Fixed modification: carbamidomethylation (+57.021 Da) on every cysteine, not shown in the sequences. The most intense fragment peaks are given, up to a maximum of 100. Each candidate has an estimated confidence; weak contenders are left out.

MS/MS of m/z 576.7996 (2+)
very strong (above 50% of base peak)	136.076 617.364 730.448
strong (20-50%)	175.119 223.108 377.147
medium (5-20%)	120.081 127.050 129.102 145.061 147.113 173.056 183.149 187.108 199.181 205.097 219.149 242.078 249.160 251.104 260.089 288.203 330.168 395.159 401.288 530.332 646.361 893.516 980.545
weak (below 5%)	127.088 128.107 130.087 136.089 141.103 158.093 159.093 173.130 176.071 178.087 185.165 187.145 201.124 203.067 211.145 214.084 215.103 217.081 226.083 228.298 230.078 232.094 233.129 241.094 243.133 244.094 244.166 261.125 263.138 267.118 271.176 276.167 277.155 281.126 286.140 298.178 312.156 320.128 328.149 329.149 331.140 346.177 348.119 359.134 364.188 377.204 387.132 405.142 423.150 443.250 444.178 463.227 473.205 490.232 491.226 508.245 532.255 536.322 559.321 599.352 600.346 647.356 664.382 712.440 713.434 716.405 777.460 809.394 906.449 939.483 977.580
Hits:
#1 GDSYLSELIR - 99%
Modifications: none
Theoretical neutral mass: 1151.5823 Da
Precursor error: +2.1 ppm
Intensity explained: 67%
Bonds covered: 8 of 9
Species: Bombyx mori
Measured neutral mass: 1151.585 Da
Fragment matches:
175.119  y1
288.203  y2
401.288  y3
530.332  y4
617.364  y5
730.448  y6
893.516  y7
980.545  y8
173.056  b2
260.089  b3
423.150  b4
158.093  y1-17
271.176  y2-17
599.352  y5-18
712.440  y6-18
242.078  b3-18
405.142  b4-18
145.061  a2
232.094  a3
395.159  a4
173.130  internal-LS-28
201.124  internal-LS
203.067  internal-DS
217.081  internal-SE
223.108  internal-SY-28
243.133  internal-EL
249.160  internal-YL-28
251.104  internal-SY
277.155  internal-YL
312.156  internal-LSE-18
330.168  internal-LSE
346.177  internal-SYL-18
364.188  internal-SYL
443.250  internal-LSEL
136.076  Imm-Y

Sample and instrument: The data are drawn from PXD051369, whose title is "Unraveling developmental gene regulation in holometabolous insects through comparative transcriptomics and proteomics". Sample source (organism): Bombyx mori. The digestion used trypsin. The spectra come from Orbitrap Exploris 480, and fragmentation was by HCD.